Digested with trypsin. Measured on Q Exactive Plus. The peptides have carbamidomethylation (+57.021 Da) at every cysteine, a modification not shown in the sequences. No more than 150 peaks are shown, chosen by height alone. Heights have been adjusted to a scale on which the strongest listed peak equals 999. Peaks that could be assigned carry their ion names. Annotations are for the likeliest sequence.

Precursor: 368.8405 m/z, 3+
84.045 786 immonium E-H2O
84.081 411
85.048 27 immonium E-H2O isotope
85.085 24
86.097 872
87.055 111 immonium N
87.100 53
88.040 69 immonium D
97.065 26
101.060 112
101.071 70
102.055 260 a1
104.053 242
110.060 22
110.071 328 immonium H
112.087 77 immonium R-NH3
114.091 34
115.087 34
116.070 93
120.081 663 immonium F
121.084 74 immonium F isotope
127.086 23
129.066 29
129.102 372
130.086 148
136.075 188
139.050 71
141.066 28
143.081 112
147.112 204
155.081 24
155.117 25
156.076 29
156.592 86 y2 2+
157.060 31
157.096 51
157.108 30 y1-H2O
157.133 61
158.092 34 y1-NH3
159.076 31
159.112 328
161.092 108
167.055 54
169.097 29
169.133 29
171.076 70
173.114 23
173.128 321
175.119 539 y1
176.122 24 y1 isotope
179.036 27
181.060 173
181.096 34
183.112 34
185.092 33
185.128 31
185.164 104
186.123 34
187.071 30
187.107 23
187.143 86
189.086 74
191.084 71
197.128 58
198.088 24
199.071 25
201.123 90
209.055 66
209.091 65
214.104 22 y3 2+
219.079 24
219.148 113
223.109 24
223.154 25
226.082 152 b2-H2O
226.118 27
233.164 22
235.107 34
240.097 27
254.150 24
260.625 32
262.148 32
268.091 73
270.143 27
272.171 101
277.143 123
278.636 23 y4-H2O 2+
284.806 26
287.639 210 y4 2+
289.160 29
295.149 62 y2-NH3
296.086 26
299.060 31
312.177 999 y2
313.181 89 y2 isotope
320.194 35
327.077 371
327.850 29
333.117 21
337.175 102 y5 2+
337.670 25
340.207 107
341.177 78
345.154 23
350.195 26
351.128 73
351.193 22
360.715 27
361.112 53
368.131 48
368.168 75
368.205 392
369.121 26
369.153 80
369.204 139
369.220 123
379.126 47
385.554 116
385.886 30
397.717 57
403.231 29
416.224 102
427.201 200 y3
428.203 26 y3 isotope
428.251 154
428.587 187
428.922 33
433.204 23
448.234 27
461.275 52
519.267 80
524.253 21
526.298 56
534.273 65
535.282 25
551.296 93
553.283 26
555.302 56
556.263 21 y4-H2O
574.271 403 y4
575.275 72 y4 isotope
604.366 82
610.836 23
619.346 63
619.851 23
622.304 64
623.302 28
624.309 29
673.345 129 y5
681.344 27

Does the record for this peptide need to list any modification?
Modifications to report: none.

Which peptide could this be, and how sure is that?
1. ENSTVFDHR (confidence 99%)